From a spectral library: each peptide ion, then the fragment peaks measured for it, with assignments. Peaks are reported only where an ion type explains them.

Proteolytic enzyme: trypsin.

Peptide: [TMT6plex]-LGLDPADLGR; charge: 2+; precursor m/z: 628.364
112.087 60 imm(R-NH3)
141.101 62 int PA-CO
143.117 73 int GL-CO
157.107 77 y1-H2O
158.091 436 y1-NH3
169.097 102 int PA
171.113 71 int GL
175.118 916 y1
201.122 106 int LD-CO
215.112 299 y2-NH3
229.117 28 int LD
230.169 999 tag ion
232.140 127 y2
284.123 143 int DPA
315.257 69 a1
328.196 34 y3-NH3
343.253 121 b1
345.222 523 y3
400.274 72 b2
443.222 31 y4-NH3
485.363 83 a3
513.358 117 b3
610.328 35 y6-H2O
611.312 114 y6-NH3
619.358 51 precursor-H2O++
725.435 24 b5
726.343 31 y7-NH3
743.366 91 y7
768.478 26 a6
796.474 74 b6
856.449 44 y8
911.500 547 b7
913.470 247 y9
1024.585 44 b8
Certainty: almost certain

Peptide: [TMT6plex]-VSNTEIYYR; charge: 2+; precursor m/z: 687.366
112.085 24 imm(R-NH3)
136.075 999 imm(Y)
157.107 50 y1-H2O
158.092 265 y1-NH3
175.118 895 y1
202.081 63 int SN
213.085 22 int TE-H2O
216.097 31 int NT
230.170 836 tag ion
231.098 27 int TE
301.243 107 a1
321.153 92 y2-NH3
329.239 93 b1
338.180 24 y2
372.195 29 y5++
416.268 30 b2
484.220 70 y3-NH3
501.245 46 y3
530.310 56 b3
603.369 23 a4
613.351 23 b4-H2O
614.329 139 y4
631.362 90 b4
678.362 48 precursor-H2O++
678.857 133 precursor-NH3++
732.406 45 a5
743.372 40 y5
760.403 364 b5
844.422 38 y6
845.491 55 a6
873.486 229 b6
941.431 19 y7-NH3
958.465 37 y7
1008.551 21 a7
1036.551 140 b7
1045.493 184 y8
Certainty: almost certain